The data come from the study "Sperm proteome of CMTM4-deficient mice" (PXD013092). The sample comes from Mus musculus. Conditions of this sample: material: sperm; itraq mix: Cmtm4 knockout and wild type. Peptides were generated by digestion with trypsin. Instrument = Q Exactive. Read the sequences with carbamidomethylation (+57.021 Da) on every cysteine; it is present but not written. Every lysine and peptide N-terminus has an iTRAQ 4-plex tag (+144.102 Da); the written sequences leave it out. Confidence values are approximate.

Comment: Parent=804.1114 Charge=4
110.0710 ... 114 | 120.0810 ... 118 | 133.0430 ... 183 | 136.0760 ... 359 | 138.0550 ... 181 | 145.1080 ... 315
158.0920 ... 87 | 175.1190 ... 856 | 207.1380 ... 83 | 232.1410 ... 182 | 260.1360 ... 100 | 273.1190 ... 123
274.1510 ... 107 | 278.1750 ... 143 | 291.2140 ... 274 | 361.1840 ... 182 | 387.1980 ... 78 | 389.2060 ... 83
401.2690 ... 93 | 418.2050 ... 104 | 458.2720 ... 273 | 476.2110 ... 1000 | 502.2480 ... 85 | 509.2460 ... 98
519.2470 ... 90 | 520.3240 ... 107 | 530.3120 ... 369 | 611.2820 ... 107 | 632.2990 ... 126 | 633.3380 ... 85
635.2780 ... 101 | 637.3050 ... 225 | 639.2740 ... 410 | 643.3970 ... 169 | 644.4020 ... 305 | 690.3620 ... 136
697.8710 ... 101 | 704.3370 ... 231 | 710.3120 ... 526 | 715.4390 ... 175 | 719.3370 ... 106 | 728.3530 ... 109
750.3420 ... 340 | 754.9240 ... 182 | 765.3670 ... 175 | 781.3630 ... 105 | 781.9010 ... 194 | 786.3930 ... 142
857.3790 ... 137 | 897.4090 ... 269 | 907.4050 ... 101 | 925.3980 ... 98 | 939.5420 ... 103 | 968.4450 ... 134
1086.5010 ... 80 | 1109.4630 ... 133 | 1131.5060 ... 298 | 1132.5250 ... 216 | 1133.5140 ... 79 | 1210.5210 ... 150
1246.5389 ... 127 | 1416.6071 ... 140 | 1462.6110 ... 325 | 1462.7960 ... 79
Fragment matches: 175.1190 [y1]; 387.1980 [y3]; 632.2990 [y6]; 719.3370 [y7]; 907.4050 [y9]; 1109.4630 [y11]; 1210.5210 [y12]; 509.2460 [b4]; 637.3050 [b5]; 765.3670 [b6]; 925.3980 [b7]; 158.0920 [y1-NH3]; 273.1190 [y2-NH3]; 1416.6071 [y27-NH3++]; 133.0430 [C(cam) immonium]; 136.0760 [Y immonium]; 145.1080 [cleaved tag]
What it could be:
  YGSGQQCCYTAAGTQLLTSDSTSGSTPDR (90%)
Mods: only the fixed ones | Calculated mass: 3212.4108 Da | Intensity explained: 27% | Cleavages seen: 11 of 28 | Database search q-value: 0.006 | From protein: Sushi domain-containing protein 2 (Susd2, Q9DBX3) | Protein positions: 357-385 | Species: Mus musculus | Neutral mass: 3212.416 Da